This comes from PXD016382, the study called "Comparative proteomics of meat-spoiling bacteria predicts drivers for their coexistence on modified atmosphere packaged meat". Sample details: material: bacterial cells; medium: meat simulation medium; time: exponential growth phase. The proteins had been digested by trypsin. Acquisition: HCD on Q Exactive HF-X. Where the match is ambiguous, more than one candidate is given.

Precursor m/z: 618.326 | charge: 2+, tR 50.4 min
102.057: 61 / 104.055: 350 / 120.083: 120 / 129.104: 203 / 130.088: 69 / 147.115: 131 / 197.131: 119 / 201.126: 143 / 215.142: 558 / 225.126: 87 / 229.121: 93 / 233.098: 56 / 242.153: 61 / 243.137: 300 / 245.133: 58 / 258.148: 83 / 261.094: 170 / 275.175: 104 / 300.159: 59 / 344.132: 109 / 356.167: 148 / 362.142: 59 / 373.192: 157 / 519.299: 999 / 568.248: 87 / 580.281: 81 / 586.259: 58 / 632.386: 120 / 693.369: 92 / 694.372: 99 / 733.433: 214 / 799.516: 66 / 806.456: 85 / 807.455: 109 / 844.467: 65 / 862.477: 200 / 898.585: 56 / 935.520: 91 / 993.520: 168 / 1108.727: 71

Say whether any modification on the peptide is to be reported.
Modifications to report: none.

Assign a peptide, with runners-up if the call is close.
ELMETIPFQK (confidence 90%)

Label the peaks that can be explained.
m/z 519.30: y4
m/z 215.14: a2
m/z 104.06: imm(M)
m/z 243.14: b2
m/z 733.43: y6
m/z 129.10: y1-H2O
m/z 862.48: y7
m/z 261.09: internal-ME
m/z 993.52: y8
m/z 373.19: internal-PFQ
m/z 356.17: b3-H2O
m/z 147.12: y1
m/z 120.08: imm(F)
m/z 632.39: y5
m/z 344.13: internal-MET-H2O
m/z 275.18: y2
m/z 225.13: b2-H2O
m/z 258.15: y2-NH3
m/z 130.09: y1-NH3
m/z 844.47: y7-H2O
m/z 102.06: a1
m/z 362.14: internal-MET
m/z 586.26: b5-H2O
m/z 245.13: internal-LM
m/z 233.10: internal-ME-CO

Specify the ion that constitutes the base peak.
The m/z 519.299 peak is y4, meaning the last 4 residues (PFQK), charge 1+.

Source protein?
Dihydroxyacetone kinase transcriptional activator DhaS (CKN69_02430, A0A7Z8D0F2, Carnobacterium divergens), residues 17 to 26 (shared; other genes: 1).